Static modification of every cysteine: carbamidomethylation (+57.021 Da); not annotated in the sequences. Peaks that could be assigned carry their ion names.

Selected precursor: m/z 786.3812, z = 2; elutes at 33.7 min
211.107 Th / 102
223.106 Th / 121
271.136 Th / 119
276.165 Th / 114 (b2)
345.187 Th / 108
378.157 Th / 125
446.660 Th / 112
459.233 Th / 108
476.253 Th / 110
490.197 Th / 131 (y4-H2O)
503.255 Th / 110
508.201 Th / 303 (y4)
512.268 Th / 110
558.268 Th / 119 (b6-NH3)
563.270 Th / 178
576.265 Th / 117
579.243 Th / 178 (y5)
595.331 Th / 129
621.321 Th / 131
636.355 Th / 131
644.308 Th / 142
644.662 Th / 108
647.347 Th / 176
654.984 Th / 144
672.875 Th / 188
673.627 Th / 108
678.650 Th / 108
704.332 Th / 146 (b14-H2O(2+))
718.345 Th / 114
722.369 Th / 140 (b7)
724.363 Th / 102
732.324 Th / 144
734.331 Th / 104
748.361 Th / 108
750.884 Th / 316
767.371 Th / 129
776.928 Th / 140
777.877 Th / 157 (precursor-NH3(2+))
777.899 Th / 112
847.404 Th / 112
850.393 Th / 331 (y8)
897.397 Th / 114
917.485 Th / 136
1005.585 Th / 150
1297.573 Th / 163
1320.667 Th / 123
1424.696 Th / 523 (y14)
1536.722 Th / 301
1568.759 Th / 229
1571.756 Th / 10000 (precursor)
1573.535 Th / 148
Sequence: FKGGNAFSLAAMDDK
How sure: fairly high, 90%
Also possible: none found
PTMs: none; Mass error: +1.8 ppm; Explained intensity: 69%; Protein: Autotransporter protein (CCNA_00290, A0A0H3C5K7); Residues: 1027-1041; Stretches of unproven order: G3-F7, S8-A10, M12-K15

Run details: The biological source of the sample is Caulobacter vibrioides NA1000. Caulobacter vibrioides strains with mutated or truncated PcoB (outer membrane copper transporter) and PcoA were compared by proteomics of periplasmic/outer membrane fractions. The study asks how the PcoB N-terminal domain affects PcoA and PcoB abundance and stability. Conditions of this sample: strain: NA1000; medium: PYE. Digestion enzyme: trypsin. Instrument: timsTOF Pro.